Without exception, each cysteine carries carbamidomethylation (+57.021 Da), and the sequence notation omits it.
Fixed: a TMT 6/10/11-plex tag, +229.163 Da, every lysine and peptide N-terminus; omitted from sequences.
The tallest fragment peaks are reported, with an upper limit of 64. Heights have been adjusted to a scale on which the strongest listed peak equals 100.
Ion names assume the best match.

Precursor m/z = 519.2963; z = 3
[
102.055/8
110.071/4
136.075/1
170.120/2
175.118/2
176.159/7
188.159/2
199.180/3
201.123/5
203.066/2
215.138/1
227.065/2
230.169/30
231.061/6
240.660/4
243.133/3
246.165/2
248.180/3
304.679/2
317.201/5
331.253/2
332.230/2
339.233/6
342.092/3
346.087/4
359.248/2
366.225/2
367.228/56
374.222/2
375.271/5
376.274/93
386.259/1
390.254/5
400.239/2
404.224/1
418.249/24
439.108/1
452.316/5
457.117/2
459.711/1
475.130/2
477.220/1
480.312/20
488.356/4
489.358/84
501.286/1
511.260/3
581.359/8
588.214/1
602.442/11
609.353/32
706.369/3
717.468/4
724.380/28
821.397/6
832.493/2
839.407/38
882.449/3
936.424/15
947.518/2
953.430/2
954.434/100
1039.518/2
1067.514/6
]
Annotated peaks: b6 at 954.434; y1 at 376.274; y2 at 489.358; b1 at 367.228; b5 at 839.407; b3 at 609.353; tag ion at 230.169; b4 at 724.380; b2 at 480.312; b6-H2O at 936.424; y3 at 602.442; a3 at 581.359; imm E at 102.055; b5-H2O at 821.397; a1 at 339.233; int(DD) at 231.061; b7 at 1067.514; a2 at 452.316; b2(2+) at 240.660; int(DDD) at 346.087; y4 at 717.468; imm H at 110.071; b4-H2O at 706.369; int(LE) at 243.133; y5 at 832.493; int(EDDD) at 475.130; y1-NH3 at 359.248; y6 at 947.518; int(DD-CO) at 203.066; a7 at 1039.518; int(LE-CO) at 215.138
Hits:
1) HLEDDDLLK | 99%
Elemental formula: C63[13C]8H116N14[15N]2O22
Theoretical neutral mass: 1554.8659 Da
Mass error: +0.7 ppm
Bond coverage: 8 of 8
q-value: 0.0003
Neutral mass: 1554.867 Da

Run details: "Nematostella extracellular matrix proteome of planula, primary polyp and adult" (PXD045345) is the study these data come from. The origin of the sample is Nematostella vectensis. Conditions of this sample: material: decellularized mesoglea (extracellular matrix). Proteins were proteolysed with trypsin. Acquisition instrument: Q Exactive.